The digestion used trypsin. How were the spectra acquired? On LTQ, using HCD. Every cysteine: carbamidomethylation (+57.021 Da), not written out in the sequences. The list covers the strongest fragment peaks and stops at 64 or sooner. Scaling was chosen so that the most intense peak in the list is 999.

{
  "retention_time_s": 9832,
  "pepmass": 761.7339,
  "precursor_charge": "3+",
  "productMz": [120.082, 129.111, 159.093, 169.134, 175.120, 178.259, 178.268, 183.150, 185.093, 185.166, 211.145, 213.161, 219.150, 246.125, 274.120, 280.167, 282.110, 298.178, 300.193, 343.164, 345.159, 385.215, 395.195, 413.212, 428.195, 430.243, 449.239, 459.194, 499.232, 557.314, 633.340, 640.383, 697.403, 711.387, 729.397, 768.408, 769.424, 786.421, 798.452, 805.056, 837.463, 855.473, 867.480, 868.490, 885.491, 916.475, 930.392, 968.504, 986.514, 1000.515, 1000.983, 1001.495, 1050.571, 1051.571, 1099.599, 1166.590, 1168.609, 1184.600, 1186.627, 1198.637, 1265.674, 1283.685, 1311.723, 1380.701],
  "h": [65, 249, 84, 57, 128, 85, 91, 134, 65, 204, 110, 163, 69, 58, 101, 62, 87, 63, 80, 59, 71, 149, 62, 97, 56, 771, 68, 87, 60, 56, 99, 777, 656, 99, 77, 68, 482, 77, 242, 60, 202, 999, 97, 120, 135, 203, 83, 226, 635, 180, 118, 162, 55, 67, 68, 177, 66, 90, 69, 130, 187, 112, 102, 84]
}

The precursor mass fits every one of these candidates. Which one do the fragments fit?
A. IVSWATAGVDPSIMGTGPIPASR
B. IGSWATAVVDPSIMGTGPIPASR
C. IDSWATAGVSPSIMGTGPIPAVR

Option A: IVSWATAGVDPSIMGTGPIPASR.

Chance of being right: 0.99
Fragment matches: imm(W) 159.093; y1 175.120; internal PI-CO 183.150; internal PS 185.093; a2 185.166; internal PI 211.145; b2 213.161; internal SW-CO 246.125; internal SW 274.120; internal PSI-H2O 280.167; internal PSI 298.178; b3 300.193; internal AGVD 343.164; internal SWA 345.159; y4-NH3 413.212; y4 430.243; b5 557.314; y13-H2O²⁺ 633.340; y6 640.383; y7 697.403; b7-H2O 711.387; b7 729.397; b8-H2O 768.408; b8 786.421; y8 798.452; y9-H2O 837.463; y9 855.473; b9-H2O 867.480; b9 885.491; y10-H2O 968.504; y10 986.514; b10 1000.515; y11 1099.599; b12-H2O 1166.590; b12 1184.600; y12 1186.627; y13-H2O 1265.674; y13 1283.685; y14-H2O 1380.701